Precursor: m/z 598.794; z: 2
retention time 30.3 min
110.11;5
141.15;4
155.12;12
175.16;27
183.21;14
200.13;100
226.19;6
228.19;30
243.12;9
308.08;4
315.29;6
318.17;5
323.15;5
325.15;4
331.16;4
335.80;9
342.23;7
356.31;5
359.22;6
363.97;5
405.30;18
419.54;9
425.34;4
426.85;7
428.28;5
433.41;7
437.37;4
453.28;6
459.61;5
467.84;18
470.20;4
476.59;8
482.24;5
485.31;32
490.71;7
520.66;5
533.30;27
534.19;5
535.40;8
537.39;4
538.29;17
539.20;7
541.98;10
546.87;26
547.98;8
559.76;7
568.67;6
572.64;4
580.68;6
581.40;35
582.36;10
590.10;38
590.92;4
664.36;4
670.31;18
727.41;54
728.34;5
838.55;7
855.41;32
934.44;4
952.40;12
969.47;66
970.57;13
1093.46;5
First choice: NINQGHQSE[+14.0157]R (high, 90%)
Explained intensity: 63%
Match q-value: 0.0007
Annotation:
110.11;5 immonium H
141.15;4 ?
155.12;12 ?
175.16;27 y1
183.21;14 ?
200.13;100 a2
226.19;6 ?
228.19;30 b2
243.12;9 ?
308.08;4 ?
315.29;6 ?
318.17;5 y2
323.15;5 ?
325.15;4 b3-NH3
331.16;4 ?
335.80;9 y5(2+)
342.23;7 b3
356.31;5 ?
359.22;6 ?
363.97;5 ?
405.30;18 y3
419.54;9 ?
425.34;4 ?
426.85;7 ?
428.28;5 y7(2+)
433.41;7 ?
437.37;4 ?
453.28;6 b4-NH3
459.61;5 ?
467.84;18 ?
470.20;4 b4
476.59;8 ?
482.24;5 ?
485.31;32 y8(2+)
490.71;7 ?
520.66;5 ?
533.30;27 y4
534.19;5 y4+i
535.40;8 ?
537.39;4 ?
538.29;17 ?
539.20;7 ?
541.98;10 y9(2+)
546.87;26 ?
547.98;8 ?
559.76;7 ?
568.67;6 ?
572.64;4 ?
580.68;6 ?
581.40;35 ?
582.36;10 ?
590.10;38 p-H2O(2+)
590.92;4 ?
664.36;4 b6
670.31;18 y5
727.41;54 y6
728.34;5 y6+i
838.55;7 ?
855.41;32 y7
934.44;4 ?
952.40;12 y8-NH3
969.47;66 y8
970.57;13 y8+i
1093.46;5 ?

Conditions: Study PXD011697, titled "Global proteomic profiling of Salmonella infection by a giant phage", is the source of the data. The analysed material came from Salmonella phage SPN3US. Proteolysis was carried out with trypsin. Source instrument: Orbitrap Fusion Lumos. Fragment tolerance: 0.5 m/z.